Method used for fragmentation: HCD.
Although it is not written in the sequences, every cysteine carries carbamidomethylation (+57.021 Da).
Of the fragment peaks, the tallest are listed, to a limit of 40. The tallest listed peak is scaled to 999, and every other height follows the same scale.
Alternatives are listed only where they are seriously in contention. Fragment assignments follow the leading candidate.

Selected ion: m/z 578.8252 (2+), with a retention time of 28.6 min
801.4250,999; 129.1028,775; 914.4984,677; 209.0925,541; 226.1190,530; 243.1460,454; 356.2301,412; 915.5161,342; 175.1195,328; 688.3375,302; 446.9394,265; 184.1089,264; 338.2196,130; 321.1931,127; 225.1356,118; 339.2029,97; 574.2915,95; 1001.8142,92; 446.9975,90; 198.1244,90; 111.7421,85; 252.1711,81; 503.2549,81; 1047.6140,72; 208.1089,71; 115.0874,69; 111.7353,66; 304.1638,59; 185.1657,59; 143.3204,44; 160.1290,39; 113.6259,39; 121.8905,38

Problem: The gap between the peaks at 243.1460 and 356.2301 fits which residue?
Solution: Subtraction gives 113.0841, which matches the residue mass of leucine or isoleucine (L/I) (113.0841).

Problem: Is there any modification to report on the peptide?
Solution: Modifications to report: none.

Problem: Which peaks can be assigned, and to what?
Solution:
ion	m/z
y1	175.1195
y2	304.1638
y4	503.2549
y5	574.2915
y6	688.3375
y7	801.4250
y8	914.4984
b2	243.1460
b3	356.2301
b2-H2O	225.1356
b2-NH3	226.1190
b3-H2O	338.2196
b3-NH3	339.2029

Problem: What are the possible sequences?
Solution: NKLLNAAQER (prob. 0.99)

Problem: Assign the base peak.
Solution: m/z 801.4250 is y7: the last 7 residues (LNAAQER), charge 1+.

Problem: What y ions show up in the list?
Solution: y1, y2, y4, y5, y6, y7 and y8.